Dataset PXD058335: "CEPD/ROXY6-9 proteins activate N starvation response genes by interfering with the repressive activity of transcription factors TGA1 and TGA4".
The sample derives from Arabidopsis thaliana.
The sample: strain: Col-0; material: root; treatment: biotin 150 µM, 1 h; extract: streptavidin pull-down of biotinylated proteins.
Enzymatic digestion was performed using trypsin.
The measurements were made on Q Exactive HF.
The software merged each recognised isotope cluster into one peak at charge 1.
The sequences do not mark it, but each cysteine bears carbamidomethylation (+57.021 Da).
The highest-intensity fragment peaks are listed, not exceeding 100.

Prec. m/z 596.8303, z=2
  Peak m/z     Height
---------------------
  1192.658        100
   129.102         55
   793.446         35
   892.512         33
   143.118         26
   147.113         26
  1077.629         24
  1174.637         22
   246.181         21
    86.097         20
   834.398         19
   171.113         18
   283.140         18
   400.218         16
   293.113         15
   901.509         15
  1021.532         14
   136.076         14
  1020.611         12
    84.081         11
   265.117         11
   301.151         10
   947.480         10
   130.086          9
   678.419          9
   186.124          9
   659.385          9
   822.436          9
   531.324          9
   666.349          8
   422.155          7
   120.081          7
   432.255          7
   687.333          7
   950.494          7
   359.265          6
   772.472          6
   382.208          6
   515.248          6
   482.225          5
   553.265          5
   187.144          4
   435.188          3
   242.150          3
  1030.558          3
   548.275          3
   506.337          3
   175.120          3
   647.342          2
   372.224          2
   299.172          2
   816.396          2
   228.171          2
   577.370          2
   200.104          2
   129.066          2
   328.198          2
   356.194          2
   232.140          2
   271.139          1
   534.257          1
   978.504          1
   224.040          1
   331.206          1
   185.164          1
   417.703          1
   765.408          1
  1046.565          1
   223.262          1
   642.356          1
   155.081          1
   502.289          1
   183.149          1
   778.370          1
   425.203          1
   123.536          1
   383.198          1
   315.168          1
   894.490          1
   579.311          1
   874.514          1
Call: N(deam)GKVDTAFIVK (confidence 0.99)
Molecular formula: C54H89N13O17
Intensity explained: 65%
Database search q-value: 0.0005
Order not fixed by the main ion series: none
Fragment assignments:
prec: 1192.658
y1-H2O: 129.102
y7: 793.446
y8: 892.512
y1: 147.113
y10: 1077.629
y2: 246.181
immonium L/I: 86.097
b8: 834.398
b3-H2O: 283.140
b4: 400.218
y9: 1020.611
immonium K-NH3: 84.081
b3: 301.151
b9: 947.480
y1-NH3: 130.086
y6: 678.419
internal GK: 186.124
immonium F: 120.081
b7: 687.333
y3: 359.265
b4-H2O: 382.208
b5: 515.248
internal DTAF: 435.188
y4: 506.337
a4: 372.224
b8-H2O: 816.396
y2-H2O: 228.171
y5: 577.370
b8^2: 417.703
y9-NH3^2: 502.289